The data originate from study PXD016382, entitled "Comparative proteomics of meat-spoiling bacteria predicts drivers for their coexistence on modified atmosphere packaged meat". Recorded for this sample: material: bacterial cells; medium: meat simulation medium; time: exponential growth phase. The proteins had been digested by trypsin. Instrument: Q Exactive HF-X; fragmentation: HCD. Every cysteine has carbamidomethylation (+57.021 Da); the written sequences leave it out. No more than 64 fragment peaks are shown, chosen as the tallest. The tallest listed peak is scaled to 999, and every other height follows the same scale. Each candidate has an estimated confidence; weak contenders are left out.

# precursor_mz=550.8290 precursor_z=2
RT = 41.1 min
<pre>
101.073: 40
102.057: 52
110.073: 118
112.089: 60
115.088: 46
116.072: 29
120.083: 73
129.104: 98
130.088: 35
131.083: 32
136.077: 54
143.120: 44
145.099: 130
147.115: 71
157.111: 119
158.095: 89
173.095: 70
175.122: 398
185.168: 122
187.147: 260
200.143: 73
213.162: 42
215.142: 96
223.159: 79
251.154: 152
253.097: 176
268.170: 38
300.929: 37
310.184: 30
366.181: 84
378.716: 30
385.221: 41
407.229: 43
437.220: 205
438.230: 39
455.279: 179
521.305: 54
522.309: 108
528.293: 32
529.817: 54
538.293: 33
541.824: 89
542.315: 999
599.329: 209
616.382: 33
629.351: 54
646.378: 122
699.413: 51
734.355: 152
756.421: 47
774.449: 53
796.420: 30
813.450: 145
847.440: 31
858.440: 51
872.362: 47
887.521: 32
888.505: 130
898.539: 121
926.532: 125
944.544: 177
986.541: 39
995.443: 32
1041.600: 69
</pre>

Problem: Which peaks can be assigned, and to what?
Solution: 175.12 is y1 +R, 646.38 is y6, 887.52 is y8 +LQ, 944.54 is y9 +G, 455.28 is b4, 699.41 is b6 +PF, 756.42 is b7 +G, 378.72 is b7^2+, 813.45 is b8 +G, 407.23 is b8^2+, 926.53 is b9 +I, 157.11 is y1-H2O, 158.10 is y1-NH3, 385.22 is y4-NH3, 629.35 is y6-NH3, 796.42 is b8-NH3, 898.54 is a9, 541.82 is parent-H2O^2+, 542.32 is parent-NH3^2+, 101.07 is imm. Q, 112.09 is imm. R-NH3, 120.08 is imm. F

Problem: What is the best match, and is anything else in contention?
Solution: RGLQPFGGIR
Estimated confidence: 0.99

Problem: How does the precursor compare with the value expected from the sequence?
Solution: Calculation gives m/z 550.8198, hence an error of +16.7 ppm.

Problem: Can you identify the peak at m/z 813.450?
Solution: m/z 813.450: b8, the first 8 residues (RGLQPFGG), charge 1+.